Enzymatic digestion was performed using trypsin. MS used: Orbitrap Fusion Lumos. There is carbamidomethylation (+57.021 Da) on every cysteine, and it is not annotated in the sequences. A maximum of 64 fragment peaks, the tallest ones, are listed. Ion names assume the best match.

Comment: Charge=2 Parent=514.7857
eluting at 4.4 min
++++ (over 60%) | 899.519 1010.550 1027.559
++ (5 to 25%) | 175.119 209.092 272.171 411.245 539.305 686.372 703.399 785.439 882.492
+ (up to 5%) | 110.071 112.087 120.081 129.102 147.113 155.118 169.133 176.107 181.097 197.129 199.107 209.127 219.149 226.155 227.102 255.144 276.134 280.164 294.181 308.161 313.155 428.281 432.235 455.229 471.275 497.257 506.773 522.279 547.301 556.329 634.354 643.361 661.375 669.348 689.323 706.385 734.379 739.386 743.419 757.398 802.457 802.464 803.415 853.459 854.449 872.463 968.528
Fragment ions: 112.087 -> imm(R-17), 120.081 -> imm(F), 169.133 -> internal PV-28, 175.119 -> y1, 197.129 -> internal PV, 199.107 -> a2, 209.092 -> b2-18, 227.102 -> b2, 255.144 -> y2-17, 272.171 -> y2, 276.134 -> internal FQ, 308.161 -> b3-18, 411.245 -> y3-17, 432.235 -> internal FQR, 455.229 -> b4-18, 539.305 -> y4-17, 556.329 -> y4, 686.372 -> y5-17, 703.399 -> y5, 739.386 -> b6-18, 757.398 -> b6, 785.439 -> y6-17, 802.464 -> y6, 854.449 -> b7, 882.492 -> y7-17, 899.519 -> y7
ID: EPVFQRPR (very strong, 99%)
Modified residues: none | Formula: C46H73N15O12 | Calculated mass: 1027.5563 Da | Matched intensity: 47% | Precursor neutral mass: 1027.557 Da | Order not fixed by the main ion series: Q5-R6